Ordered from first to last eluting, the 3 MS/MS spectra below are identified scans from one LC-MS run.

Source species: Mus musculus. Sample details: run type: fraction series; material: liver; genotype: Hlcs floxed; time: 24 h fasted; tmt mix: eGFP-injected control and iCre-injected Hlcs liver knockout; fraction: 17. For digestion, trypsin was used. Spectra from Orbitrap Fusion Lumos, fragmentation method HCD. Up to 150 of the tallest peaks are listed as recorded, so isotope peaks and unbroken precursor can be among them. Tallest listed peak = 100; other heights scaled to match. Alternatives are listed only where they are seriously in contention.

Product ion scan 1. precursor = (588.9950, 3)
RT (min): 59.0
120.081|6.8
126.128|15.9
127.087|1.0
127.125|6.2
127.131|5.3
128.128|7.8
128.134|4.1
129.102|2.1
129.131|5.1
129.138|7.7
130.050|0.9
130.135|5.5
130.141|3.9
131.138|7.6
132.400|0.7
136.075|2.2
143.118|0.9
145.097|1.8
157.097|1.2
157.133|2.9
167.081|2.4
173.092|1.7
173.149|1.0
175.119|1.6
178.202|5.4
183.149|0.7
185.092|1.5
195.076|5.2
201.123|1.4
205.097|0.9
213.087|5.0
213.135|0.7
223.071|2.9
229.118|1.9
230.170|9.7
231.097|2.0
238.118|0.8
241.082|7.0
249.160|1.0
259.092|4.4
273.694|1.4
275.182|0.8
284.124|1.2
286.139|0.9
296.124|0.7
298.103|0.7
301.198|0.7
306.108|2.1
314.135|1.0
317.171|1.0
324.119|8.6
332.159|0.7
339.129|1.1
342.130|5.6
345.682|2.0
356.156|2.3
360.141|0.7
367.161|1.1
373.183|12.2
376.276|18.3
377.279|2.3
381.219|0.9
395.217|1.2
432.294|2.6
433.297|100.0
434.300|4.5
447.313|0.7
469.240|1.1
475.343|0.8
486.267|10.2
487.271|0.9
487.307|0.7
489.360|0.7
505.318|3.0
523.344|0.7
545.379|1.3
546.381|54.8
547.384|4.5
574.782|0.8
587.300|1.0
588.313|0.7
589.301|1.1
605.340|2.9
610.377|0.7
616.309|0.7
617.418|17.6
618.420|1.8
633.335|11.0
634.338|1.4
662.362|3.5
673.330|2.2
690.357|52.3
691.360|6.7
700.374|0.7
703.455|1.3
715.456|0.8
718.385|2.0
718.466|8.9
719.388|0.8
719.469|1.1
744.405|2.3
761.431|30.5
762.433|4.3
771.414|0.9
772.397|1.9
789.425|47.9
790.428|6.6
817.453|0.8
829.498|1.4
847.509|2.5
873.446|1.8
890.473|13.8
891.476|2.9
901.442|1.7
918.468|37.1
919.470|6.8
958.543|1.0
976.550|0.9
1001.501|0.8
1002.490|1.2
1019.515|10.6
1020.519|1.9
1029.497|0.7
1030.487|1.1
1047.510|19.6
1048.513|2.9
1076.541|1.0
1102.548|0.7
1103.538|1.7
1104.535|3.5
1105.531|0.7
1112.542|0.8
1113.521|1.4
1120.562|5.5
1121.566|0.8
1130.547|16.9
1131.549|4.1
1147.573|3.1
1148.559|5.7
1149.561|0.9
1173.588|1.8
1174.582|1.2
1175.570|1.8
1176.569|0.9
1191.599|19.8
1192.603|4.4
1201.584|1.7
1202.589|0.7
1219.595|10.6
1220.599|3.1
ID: RTDIFGVEETAIGK[+229.1629] (99%)
Bond coverage: 11 of 13
Source protein: Splicing factor 3A subunit 1 (Sf3a1, Q8K4Z5)
Organism: Mus musculus
Observed mass: 1763.963 Da
Peak annotations: imm F 120.08 | reporter ion 126.13 | reporter ion 127.13 | reporter ion 127.13 | reporter ion 128.13 | reporter ion 128.13 | int. GV-CO 129.10 | reporter ion 129.13 | reporter ion 129.14 | reporter ion 130.14 | reporter ion 130.14 | reporter ion 131.14 | int. TA-CO 145.10 | int. GV 157.10 | int. TA 173.09 | int. DI-CO 201.12 | int. FG 205.10 | int. ET-H2O 213.09 | int. DI 229.12 | tag ion 230.17 | int. ET 231.10 | int. EE-H2O 241.08 | int. EE 259.09 | y3(2+) 273.69 | int. GVE 286.14 | b5(2+) 317.17 | int. EET-H2O 342.13 | b6(2+) 345.68 | b3-NH3 356.16 | int. EET 360.14 | b3 373.18 | y1 376.28 | y1 M+1 377.28 | b7(2+) 395.22 | y2 433.30 | y2 M+1 434.30 | b4-NH3 469.24 | b4 486.27 | b4 M+1 487.27 | y3 546.38 | y3 M+1 547.38 | b10(2+) 574.78 | a5 605.34 | b5-NH3 616.31 | y4 617.42 | y4 M+1 618.42 | b5 633.34 | b5 M+1 634.34 | a6 662.36 | b6-NH3 673.33 | b6 690.36 | b6 M+1 691.36 | y5 718.47 | y5 M+1 719.47 | a7 761.43 | a7 M+1 762.43 | b7-H2O 771.41 | b7-NH3 772.40 | b7 789.43 | b7 M+1 790.43 | y6-H2O 829.50 | y6 847.51 | a8 890.47 | a8 M+1 891.48 | b8-NH3 901.44 | b8 918.47 | b8 M+1 919.47 | y7-H2O 958.54 | y7 976.55 | a9 1019.52 | a9 M+1 1020.52 | b9-H2O 1029.50 | b9-NH3 1030.49 | b9 1047.51 | b9 M+1 1048.51 | a10 1120.56 | a10 M+1 1121.57 | b10-H2O 1130.55 | b10-H2O M+1 1131.55 | b10 1148.56 | b10 M+1 1149.56 | a11 1191.60 | a11 M+1 1192.60 | b11-H2O 1201.58 | b11-H2O M+1 1202.59 | b11 1219.60 | b11 M+1 1220.60

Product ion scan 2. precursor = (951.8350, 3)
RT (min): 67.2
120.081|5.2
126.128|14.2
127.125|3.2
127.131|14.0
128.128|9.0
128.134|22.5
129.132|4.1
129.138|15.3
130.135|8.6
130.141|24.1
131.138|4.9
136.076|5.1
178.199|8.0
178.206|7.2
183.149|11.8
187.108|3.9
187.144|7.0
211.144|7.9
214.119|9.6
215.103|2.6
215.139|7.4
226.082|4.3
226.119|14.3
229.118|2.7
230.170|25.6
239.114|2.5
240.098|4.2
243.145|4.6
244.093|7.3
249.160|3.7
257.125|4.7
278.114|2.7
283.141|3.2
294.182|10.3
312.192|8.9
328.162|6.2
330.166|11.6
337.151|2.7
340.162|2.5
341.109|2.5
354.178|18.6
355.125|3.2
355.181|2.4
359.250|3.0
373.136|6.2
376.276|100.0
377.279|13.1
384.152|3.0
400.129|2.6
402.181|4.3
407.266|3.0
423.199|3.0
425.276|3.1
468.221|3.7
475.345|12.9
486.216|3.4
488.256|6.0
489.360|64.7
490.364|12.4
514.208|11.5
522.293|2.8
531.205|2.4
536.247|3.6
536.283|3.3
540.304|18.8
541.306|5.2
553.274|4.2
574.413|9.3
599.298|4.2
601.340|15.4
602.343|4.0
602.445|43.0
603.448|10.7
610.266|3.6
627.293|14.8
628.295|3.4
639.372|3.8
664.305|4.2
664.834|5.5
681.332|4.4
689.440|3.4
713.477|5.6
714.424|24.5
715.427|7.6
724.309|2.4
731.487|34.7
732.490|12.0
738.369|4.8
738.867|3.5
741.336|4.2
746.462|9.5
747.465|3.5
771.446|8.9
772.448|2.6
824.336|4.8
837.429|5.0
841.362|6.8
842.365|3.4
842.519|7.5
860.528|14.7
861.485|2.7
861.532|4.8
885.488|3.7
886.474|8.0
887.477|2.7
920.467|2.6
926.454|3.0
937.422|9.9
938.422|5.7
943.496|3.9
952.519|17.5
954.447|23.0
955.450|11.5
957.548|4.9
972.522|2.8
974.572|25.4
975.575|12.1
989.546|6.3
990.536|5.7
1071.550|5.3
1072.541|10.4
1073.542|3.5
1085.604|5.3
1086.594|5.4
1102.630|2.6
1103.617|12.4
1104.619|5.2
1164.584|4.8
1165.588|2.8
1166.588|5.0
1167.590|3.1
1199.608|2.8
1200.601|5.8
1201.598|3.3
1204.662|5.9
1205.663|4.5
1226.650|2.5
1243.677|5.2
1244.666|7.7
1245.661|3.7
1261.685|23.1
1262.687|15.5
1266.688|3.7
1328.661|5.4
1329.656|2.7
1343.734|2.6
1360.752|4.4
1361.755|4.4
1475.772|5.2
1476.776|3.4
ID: [+229.1629]-EEIIGN[+0.9840]GEQQFIYIENGDVVK[+229.1629] (85%) or [+229.1629]-EEIIGNGEQQFIYIEN[+0.9840]GDVVK[+229.1629] (10%)
Bond coverage: 16 of 20
Source protein: Endoribonuclease LACTB2 (Lactb2, Q99KR3)
Organism: Mus musculus
Observed mass: 2852.483 Da
Peak annotations, assuming the first: imm F 120.08 | reporter ion 126.13 | reporter ion 127.13 | reporter ion 127.13 | reporter ion 128.13 | reporter ion 128.13 | reporter ion 129.13 | reporter ion 129.14 | reporter ion 130.14 | reporter ion 130.14 | reporter ion 131.14 | imm Y 136.08 | tag ion 230.17 | y1-NH3 359.25 | y1 376.28 | y1 M+1 377.28 | y2 475.35 | b2 488.26 | y3 574.41 | b3 601.34 | b3 M+1 602.34 | y4 689.44 | b4 714.42 | b4 M+1 715.43 | y5 746.46 | y5 M+1 747.47 | b5 771.45 | b5 M+1 772.45 | b6 886.47 | b6 M+1 887.48 | b7 943.50 | y7-NH3 972.52 | y7 989.55 | b8 1072.54 | b8 M+1 1073.54 | y8-NH3 1085.60 | y8 1102.63 | b9 1200.60 | b9 M+1 1201.60 | b10 1328.66 | b10 M+1 1329.66

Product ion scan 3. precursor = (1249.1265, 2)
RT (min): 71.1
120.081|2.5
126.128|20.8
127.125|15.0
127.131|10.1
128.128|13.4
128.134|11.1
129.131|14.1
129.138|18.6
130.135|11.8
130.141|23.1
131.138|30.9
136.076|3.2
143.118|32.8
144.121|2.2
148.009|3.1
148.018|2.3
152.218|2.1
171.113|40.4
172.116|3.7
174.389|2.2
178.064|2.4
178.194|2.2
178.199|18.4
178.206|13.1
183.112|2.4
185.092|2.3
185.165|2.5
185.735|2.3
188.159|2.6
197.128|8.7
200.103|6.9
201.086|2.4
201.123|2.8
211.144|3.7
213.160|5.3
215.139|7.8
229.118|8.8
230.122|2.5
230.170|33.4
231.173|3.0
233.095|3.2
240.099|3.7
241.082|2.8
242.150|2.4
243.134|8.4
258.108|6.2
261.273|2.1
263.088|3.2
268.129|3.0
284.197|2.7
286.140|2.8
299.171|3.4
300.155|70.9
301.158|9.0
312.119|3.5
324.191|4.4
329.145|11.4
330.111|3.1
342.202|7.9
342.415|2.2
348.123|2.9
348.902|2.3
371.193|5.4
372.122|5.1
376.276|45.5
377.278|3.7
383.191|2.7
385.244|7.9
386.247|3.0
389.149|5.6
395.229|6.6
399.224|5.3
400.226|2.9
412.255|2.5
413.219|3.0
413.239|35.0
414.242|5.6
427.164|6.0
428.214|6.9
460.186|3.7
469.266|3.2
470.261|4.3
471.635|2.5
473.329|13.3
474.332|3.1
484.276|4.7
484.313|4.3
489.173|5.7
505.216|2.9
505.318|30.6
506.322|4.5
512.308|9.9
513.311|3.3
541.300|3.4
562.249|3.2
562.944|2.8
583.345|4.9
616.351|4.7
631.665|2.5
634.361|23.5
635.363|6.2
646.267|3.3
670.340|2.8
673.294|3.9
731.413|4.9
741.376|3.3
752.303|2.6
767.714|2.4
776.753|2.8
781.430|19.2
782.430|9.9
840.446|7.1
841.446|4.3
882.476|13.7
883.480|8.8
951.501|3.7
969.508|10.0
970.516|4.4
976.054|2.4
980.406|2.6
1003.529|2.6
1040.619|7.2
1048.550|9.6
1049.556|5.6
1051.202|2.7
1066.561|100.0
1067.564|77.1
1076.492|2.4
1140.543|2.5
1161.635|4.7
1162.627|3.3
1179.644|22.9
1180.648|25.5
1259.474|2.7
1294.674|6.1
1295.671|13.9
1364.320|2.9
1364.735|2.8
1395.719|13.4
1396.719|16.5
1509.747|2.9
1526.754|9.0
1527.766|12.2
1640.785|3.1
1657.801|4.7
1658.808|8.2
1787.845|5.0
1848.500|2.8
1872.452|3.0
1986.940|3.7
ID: AVEIVAQEMMTDLPSTFEEK[+229.1629] (99%)
Bond coverage: 17 of 19
Source protein: Sterol carrier protein 2 (Scp2, P32020)
Organism: Mus musculus
Observed mass: 2496.238 Da
Peak annotations: imm F 120.08 | reporter ion 126.13 | reporter ion 127.13 | reporter ion 127.13 | reporter ion 128.13 | reporter ion 128.13 | reporter ion 129.13 | reporter ion 129.14 | reporter ion 130.14 | reporter ion 130.14 | reporter ion 131.14 | a2 143.12 | a2 M+1 144.12 | b2 171.11 | b2 M+1 172.12 | int. PS 185.09 | int. IV-CO 185.17 | int. AQ 200.10 | int. VE-CO 201.12 | int. LP 211.14 | int. IV 213.16 | int. EI-CO 215.14 | int. VE 229.12 | int. VE M+1 230.12 | tag ion 230.17 | tag ion M+1 231.17 | int. MT 233.10 | int. QE-H2O 240.10 | int. EI 243.13 | int. QE 258.11 | int. MM 263.09 | int. PST-H2O 268.13 | int. IVA 284.20 | int. PST 286.14 | int. VAQ 299.17 | b3 300.16 | b3 M+1 301.16 | int. VEI-H2O 324.19 | int. AQE 329.15 | int. MTD-H2O 330.11 | int. VEI 342.20 | int. MTD 348.12 | y1 376.28 | y1 M+1 377.28 | a4 385.24 | a4 M+1 386.25 | int. QEM 389.15 | b4-H2O 395.23 | int. LPST 399.22 | int. LPST M+1 400.23 | int. IVAQ 412.26 | b4 413.24 | b4 M+1 414.24 | int. VAQE 428.21 | int. AQEM 460.19 | a5 484.31 | y2 505.32 | y2 M+1 506.32 | b5 512.31 | b5 M+1 513.31 | int. PSTFE 562.25 | b6 583.35 | y3-H2O 616.35 | y3 634.36 | y3 M+1 635.36 | y4 781.43 | y4 M+1 782.43 | b8 840.45 | b8 M+1 841.45 | y5 882.48 | y5 M+1 883.48 | y6-H2O 951.50 | y6 969.51 | y6 M+1 970.52 | y7-H2O 1048.55 | y7-H2O M+1 1049.56 | y7 1066.56 | y7 M+1 1067.56 | y8-H2O 1161.64 | y8 1179.64 | y8 M+1 1180.65 | y9 1294.67 | y10 1395.72 | y10 M+1 1396.72 | y11-NH3 1509.75 | y11 1526.75 | y11 M+1 1527.77 | y12-NH3 1640.79 | y12 1657.80 | y12 M+1 1658.81